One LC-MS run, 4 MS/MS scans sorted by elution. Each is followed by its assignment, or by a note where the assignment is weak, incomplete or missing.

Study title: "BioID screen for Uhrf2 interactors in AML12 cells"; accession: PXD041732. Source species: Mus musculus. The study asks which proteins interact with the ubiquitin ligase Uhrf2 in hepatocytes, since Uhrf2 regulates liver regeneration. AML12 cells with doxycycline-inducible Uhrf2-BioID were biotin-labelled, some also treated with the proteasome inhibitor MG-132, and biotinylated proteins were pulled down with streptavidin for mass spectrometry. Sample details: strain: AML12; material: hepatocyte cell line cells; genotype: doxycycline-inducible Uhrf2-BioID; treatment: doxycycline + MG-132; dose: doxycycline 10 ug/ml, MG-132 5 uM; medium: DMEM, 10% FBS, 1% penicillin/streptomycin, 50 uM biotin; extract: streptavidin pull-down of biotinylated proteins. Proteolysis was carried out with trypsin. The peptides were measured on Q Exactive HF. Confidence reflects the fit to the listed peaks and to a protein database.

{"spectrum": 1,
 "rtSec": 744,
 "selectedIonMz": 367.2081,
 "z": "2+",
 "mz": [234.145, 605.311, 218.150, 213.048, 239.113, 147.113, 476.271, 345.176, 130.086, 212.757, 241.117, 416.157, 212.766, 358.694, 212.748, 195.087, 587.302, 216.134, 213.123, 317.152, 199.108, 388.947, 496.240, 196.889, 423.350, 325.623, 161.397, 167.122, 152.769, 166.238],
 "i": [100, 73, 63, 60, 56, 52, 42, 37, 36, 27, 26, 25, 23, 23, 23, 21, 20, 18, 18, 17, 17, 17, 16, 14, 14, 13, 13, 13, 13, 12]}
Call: no reliable match

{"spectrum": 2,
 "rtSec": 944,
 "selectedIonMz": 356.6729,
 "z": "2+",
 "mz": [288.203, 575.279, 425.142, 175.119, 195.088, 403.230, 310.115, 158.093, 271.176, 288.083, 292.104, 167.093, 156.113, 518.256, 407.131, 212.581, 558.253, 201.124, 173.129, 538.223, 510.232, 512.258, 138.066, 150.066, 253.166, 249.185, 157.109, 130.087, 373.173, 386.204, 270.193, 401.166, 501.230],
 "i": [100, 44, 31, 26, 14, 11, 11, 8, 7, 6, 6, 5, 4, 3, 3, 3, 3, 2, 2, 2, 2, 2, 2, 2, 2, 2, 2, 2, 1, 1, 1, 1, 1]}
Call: unassigned

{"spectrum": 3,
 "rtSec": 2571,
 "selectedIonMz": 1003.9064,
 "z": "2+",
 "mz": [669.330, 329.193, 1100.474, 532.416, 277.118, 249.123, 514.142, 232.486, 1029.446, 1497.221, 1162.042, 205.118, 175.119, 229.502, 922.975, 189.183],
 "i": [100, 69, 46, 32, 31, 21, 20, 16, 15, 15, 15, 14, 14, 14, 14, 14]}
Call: FEEDDGDVAMNDPQDGPR, 0.90
Taxon: Mus musculus
Fragment assignments: {"y1": 175.119, "a2": 249.123, "b2": 277.118, "y3": 329.193, "y6": 669.330, "y9": 1029.446, "y10": 1100.474}

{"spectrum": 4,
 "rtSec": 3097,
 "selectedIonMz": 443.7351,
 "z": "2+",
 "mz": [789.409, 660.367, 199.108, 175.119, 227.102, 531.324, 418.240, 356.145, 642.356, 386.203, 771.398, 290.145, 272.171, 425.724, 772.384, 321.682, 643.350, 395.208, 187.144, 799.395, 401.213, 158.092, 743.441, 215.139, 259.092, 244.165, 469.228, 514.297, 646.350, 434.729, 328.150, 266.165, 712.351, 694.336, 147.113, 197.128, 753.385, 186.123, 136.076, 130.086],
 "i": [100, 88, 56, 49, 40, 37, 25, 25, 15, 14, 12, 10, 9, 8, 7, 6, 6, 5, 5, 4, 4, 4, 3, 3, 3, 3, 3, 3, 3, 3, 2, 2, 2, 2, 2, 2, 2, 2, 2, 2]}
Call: unassigned